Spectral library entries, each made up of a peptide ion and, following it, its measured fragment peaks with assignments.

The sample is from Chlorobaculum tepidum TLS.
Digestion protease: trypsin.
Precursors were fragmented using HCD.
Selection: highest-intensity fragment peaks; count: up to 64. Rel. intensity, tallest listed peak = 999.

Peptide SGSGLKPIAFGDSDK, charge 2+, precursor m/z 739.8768
183.113 52
184.194 50
187.072 63
187.144 229
187.152 49
189.737 51
199.144 154
201.124 64
211.716 50
213.123 116
214.082 62 b3-H2O
215.139 124
223.108 59
227.102 64
252.531 50
259.616 56
260.593 49
262.139 103 y2
271.104 225 b4-H2O
272.172 255
282.181 256 internal PIA
283.144 77
289.115 244 b4
300.192 204
308.379 55
327.490 48
331.162 56 y3-H2O
349.171 177 y3
354.168 55
356.193 122
360.988 51
364.837 50
374.203 325 a5
384.188 111 b5-H2O
402.199 137 b5
452.216 65
497.284 82
498.267 158
521.220 220 y5
522.183 90
571.755 66
601.302 64 internal PIAFGD
668.288 287 y6
709.363 140
773.359 94
803.357 60
838.404 141
854.435 58
901.544 60
902.398 122
931.444 78 y9-H2O
949.462 999 y9
1001.470 314
1002.650 63
1002.794 77
1002.909 82
1065.464 174
1077.559 184 y10
1114.542 77
1121.763 64
1130.589 75 b12
1139.500 57
1215.597 196
1279.594 71
Est. probability: 99%

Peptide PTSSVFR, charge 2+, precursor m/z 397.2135
181.097 83 b2-H2O
189.087 20 internal TS
190.097 82
190.143 18
192.034 17
193.837 17
195.113 18
199.108 97 b2
213.160 51
219.149 30 internal VF-CO
223.155 50
226.118 26
240.097 27
240.133 21
247.144 28 internal VF
251.149 24
256.129 68 internal SSV-H2O
258.108 64 internal TSS-H2O
262.155 30
266.425 17
268.129 52 b3-H2O
274.140 22 internal SSV
276.118 28 internal TSS
305.161 239 y2-NH3
322.188 63 y2
340.884 22
357.012 19
357.177 60
375.186 21 internal TSSV
378.369 18
393.212 19
404.229 50 y3-NH3
421.256 44 y3
446.350 21
491.258 20 y4-NH3
508.288 160 y4
573.182 20
577.311 47 y5-H2O
595.320 740 y5
652.342 101
660.348 67
678.358 106 y6-H2O
696.367 999 y6
706.353 50
Est. probability: 99%

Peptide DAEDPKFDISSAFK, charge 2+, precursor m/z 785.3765
184.003 147
187.071 536 b2
199.107 157
211.145 128
217.138 158
226.155 718 internal PK
252.410 143
274.189 216
294.181 563 y2
316.114 212 b3
341.067 129
365.218 180 y3
372.168 184
401.202 193
431.141 188 b4
471.236 150
488.252 253 internal DPKF
500.271 298
527.138 169
539.283 259 y5
570.310 964 y10(2+)
652.367 241 y6
658.339 199
670.352 209
670.427 246
673.317 195
767.390 401 y7
769.175 169
814.441 235
846.434 224
914.464 999 y8
915.479 228
918.388 272 b8
1001.505 175
1001.620 211
1016.548 164
1120.240 147
1139.612 781 y10
1288.187 151
1515.081 170
Est. probability: 99%